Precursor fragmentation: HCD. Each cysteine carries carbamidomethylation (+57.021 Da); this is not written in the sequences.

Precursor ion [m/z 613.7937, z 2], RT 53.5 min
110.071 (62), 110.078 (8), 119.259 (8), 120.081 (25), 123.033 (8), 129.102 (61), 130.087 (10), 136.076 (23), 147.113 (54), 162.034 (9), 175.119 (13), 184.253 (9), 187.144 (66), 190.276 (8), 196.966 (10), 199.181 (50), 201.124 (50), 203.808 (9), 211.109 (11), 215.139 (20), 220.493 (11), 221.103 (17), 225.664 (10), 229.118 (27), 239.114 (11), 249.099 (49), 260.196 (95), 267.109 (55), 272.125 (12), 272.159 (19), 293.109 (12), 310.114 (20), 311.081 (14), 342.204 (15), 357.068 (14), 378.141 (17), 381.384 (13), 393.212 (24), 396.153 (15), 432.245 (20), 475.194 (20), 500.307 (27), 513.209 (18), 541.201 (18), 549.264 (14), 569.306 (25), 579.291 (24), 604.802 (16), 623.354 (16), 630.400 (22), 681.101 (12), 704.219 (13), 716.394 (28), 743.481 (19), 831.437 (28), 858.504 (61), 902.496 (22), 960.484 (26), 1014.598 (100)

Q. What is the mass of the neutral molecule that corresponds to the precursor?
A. M = (m/z − 1.00728) × 2 = 1225.573 Da.

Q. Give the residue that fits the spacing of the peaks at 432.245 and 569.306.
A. It works out to 137.061, which fits histidine (H) (residue mass 137.059).

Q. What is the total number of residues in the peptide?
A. It has 10 residues.

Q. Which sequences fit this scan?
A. {"EHEYVHGDIK": "firm, 99%"}

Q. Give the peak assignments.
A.
immonium H 110.071
y1-H2O 129.102
y1-NH3 130.087
immonium Y 136.076
y1 147.113
a2 239.114
b2-H2O 249.099
y2 260.196
b2 267.109
int HGD 310.114
b3-H2O 378.141
b3 396.153
y4 432.245
b8-H2O++ 475.194
b4-H2O 541.201
y9++ 549.264
y5 569.306
y7 831.437
y8 960.484

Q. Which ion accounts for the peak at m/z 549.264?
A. The ion observed at m/z 549.264 is y9++. It represents the last 9 residues (HEYVHGDIK), charge 2+.

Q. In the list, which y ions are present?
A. y1, y2, y4, y5, y7, y8 and y9.

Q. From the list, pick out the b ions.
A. b2 and b3.